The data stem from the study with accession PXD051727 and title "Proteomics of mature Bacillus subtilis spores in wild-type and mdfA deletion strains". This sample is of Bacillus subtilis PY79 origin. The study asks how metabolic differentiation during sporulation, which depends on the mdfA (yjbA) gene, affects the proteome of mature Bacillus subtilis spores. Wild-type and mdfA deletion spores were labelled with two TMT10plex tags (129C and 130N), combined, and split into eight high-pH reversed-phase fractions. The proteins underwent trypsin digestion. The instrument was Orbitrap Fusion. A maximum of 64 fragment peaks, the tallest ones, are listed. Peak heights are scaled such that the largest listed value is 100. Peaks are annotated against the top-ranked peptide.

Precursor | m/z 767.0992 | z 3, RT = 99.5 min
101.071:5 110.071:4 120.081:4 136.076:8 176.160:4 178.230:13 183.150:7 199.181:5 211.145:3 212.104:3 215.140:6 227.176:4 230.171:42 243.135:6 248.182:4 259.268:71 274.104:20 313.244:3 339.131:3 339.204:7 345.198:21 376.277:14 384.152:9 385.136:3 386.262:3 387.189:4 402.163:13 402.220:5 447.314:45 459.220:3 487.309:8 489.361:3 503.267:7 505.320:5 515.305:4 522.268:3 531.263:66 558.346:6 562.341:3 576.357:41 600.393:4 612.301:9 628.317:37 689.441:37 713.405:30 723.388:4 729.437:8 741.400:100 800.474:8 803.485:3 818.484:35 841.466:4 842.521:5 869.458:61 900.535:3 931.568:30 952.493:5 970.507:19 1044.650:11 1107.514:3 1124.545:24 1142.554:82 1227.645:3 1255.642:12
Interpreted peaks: 101.071 is imm Q | 183.150 is internal PI-28 | 199.181 is internal LL-28 | 211.145 is internal PI | 215.140 is internal LE-28 | 227.176 is internal LL | 230.171 is cleaved tag | 243.135 is internal LE | 274.104 is internal TGD | 339.204 is internal PIQ | 345.198 is b1 | 387.189 is internal TGDL | 402.163 is internal QTGD | 402.220 is b2 | 447.314 is y2 | 487.309 is internal EK(+229.16) | 503.267 is a3 | 531.263 is b3 | 558.346 is y3-18 | 576.357 is y3 | 600.393 is internal IEK(+229.16) | 612.301 is internal PIQTGD | 628.317 is b4 | 689.441 is y4 | 713.405 is a5 | 723.388 is b5-18 | 729.437 is internal EIEK(+229.16) | 741.400 is b5 | 800.474 is y5-18 | 818.484 is y5 | 841.466 is a6 | 869.458 is b6 | 931.568 is y6 | 952.493 is b7-18 | 970.507 is b7 | 1044.650 is y7 | 1124.545 is b9-18 | 1142.554 is b9 | 1227.645 is a10 | 1255.642 is b10
Proposed sequence: (+229.16)-N(+0.98)GEPIQTGDLLLEIEK(+229.16)A, probability 0.99
Chemical formula: C96[13C]8H173N21[15N]2O34 | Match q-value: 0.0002